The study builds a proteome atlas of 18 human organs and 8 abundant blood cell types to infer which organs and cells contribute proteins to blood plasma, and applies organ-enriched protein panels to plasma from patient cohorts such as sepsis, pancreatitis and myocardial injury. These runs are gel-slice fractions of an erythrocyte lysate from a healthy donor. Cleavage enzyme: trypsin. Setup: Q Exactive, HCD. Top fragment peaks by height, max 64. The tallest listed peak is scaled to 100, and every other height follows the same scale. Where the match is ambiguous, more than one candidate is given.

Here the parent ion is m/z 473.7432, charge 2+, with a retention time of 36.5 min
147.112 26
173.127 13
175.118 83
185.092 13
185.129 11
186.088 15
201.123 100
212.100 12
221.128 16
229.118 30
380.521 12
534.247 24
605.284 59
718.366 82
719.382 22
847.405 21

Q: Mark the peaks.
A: 175.118 [y1] | 534.247 [y4] | 605.284 [y5] | 718.366 [y6] | 847.405 [y7] | 229.118 [b2] | 201.123 [a2] | 185.129 [int. LA] | 186.088 [int. AN]

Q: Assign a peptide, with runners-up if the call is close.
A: VELANMNR
Probability: 0.99

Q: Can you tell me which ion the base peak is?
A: Assignment for m/z 201.123: a2, i.e. the first 2 residues (VE), charge 1+, minus CO.

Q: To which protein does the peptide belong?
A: Ubiquitin-like modifier-activating enzyme 5 (UBA5, Q9GZZ9), residues 108 to 115.